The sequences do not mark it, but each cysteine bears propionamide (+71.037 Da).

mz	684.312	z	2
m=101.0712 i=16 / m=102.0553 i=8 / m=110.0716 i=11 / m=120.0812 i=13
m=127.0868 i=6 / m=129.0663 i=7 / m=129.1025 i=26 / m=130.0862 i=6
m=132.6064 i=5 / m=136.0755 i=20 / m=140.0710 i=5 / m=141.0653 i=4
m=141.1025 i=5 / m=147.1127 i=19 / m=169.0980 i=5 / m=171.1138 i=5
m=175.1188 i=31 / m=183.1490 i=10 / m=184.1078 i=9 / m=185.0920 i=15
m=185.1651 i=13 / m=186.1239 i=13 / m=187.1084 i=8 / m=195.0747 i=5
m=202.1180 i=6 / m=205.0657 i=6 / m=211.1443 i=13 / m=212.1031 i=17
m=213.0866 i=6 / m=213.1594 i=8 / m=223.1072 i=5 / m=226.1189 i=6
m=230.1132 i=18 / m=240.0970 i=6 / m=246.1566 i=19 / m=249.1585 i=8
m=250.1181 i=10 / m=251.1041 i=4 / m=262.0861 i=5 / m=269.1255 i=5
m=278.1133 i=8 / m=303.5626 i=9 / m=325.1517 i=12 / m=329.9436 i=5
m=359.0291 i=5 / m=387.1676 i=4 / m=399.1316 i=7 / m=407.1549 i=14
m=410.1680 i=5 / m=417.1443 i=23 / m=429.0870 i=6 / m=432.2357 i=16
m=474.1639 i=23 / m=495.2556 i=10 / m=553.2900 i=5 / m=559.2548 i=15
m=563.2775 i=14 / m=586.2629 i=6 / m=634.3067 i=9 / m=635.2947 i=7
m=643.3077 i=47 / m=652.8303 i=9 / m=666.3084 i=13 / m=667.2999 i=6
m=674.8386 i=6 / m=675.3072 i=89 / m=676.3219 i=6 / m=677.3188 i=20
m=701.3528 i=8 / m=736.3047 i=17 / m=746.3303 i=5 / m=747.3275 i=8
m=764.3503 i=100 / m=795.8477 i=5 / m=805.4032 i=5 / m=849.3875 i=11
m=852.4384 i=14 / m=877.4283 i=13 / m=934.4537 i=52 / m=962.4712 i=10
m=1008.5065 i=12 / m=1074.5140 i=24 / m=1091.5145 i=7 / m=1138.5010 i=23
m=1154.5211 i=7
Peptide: QTGM[Oxidation]GISNMWAR
Assignment confidence: 0.99
Mods: oxidation on M4 | Chemical formula: C56H90N18O18S2 | Calculated monoisotopic mass: 1366.6122 Da | Share of listed intensity explained: 49% | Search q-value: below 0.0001 | Source protein: Solute carrier family 22 member 8 (SLC22A8, F1MII8) | Taxon: Bos taurus | Stretches of unproven order: Q1-T2, G3-M4
Ions assigned: 175.12 y1 +R, 246.16 y2 +A, 432.24 y3 +W, 563.28 y4 +M, 677.32 y5 +N, 764.35 y6 +S, 877.43 y7 +I, 934.45 y8 +G, 1138.50 y10 +GM[Oxidation], 230.11 b2 +QT, 746.33 y6-H2O, 747.33 y6-NH3, 1074.51 y10-CH4SO, 212.10 b2-H2O, 213.09 b2-NH3, 269.13 b3-H2O, 417.14 b4-NH3, 474.16 b5-NH3, 586.26 b6-H2O, 101.07 a1, 202.12 a2, 675.31 precursor-H2O²⁺, 171.11 GI internal, 205.07 GM[Oxidation] internal, 262.09 GM[Oxidation]G internal
Likely also present: NYELLCGDNTR, charge 2, m/z 684.81; its peaks: 278.11 b2, 407.15 b3, 736.30 y6, 849.39 y7, 962.47 y8, 1091.51 y9

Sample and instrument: The sample under study is from Bos taurus. Recorded for this sample: strain: German Holstein; material: kidney cortex and medulla; medium: total mixed ration, 15% crude protein. Enzymatic digestion was performed using trypsin. The instrument was Q Exactive HF.